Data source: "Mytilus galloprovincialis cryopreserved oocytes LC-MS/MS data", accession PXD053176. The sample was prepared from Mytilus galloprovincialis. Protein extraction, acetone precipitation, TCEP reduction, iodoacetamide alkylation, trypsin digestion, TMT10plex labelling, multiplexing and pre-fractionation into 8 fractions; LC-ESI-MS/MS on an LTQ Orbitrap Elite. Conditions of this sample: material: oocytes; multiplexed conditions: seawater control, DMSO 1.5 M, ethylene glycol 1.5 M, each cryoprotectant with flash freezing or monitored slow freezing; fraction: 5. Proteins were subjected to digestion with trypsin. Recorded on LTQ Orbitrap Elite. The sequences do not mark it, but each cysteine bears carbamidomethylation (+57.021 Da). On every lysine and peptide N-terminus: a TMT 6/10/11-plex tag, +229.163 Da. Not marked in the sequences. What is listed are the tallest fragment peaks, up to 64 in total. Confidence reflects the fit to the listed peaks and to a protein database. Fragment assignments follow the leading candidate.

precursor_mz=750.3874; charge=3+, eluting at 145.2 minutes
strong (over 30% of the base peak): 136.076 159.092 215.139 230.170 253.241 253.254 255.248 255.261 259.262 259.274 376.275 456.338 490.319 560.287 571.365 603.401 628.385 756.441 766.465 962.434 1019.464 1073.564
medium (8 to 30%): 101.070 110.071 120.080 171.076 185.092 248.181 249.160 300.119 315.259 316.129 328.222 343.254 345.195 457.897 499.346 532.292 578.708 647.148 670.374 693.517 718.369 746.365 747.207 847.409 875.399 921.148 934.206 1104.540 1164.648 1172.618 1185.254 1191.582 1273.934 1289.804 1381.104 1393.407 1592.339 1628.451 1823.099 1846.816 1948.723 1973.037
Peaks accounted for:
  376.275 y1 +K
  490.319 y2 +N
  603.401 y3 +I
  766.465 y4 +Y
  345.195 b1 +D
  560.287 b3 +SQ
  746.365 b4 +W
  847.409 b5 +T
  962.434 b6 +D
  1019.464 b7 +G
  532.292 a3
  718.369 a4
  101.070 immonium Q
  136.076 immonium Y
  159.092 immonium W
  230.170 intact tag
Candidate peptides:
#1 DSQWTDGLSTYYINK, 0.99
PTMs: only the fixed ones
Molecular formula: C96[13C]8H155N21[15N]2O32
Explained intensity: 36%
Bond coverage: 10 of 14
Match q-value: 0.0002
From protein: Uncharacterized protein (MGAL_10B049627, A0A8B6C2K6)
Species: Mytilus galloprovincialis
Residues whose order the peaks leave open: S2-Q3, L8-Y11